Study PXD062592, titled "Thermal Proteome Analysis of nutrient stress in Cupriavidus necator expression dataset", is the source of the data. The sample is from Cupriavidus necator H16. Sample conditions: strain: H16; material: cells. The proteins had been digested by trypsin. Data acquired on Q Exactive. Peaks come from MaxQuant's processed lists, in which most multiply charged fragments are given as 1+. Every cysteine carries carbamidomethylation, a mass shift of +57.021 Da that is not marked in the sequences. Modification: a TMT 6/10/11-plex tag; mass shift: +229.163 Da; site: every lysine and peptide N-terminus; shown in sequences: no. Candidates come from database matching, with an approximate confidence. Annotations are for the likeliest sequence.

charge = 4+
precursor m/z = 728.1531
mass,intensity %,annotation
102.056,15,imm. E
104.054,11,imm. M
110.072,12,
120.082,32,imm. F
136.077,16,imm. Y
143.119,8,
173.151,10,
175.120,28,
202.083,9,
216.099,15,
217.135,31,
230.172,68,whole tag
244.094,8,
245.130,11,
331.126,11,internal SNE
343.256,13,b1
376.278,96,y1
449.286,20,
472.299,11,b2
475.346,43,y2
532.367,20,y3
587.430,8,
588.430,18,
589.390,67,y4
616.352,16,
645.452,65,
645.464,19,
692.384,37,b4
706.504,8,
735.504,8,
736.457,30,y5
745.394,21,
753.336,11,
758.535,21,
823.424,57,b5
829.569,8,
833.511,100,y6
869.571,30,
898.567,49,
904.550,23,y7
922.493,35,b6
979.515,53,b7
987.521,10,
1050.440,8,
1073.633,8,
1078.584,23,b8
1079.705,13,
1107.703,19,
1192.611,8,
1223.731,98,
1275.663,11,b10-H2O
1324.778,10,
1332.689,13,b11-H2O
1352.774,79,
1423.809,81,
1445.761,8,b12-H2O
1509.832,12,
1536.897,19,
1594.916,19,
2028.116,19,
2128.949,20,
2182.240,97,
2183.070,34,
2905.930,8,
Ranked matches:
#1 LEYGMVGVNTGLISNEVAPFGGVK (prob. 0.99)
PTMs: only the fixed ones
Molecular formula: C126[13C]8H215N29[15N]2O38S
Theoretical neutral mass: 2908.5774 Da
Precursor error: +2.0 ppm
Share of listed intensity explained: 44%
Bonds covered: 14 of 23
Taxon: Cupriavidus necator
Neutral mass: 2908.583 Da
Order not fixed by the main ion series: Y3-G4, N9-V17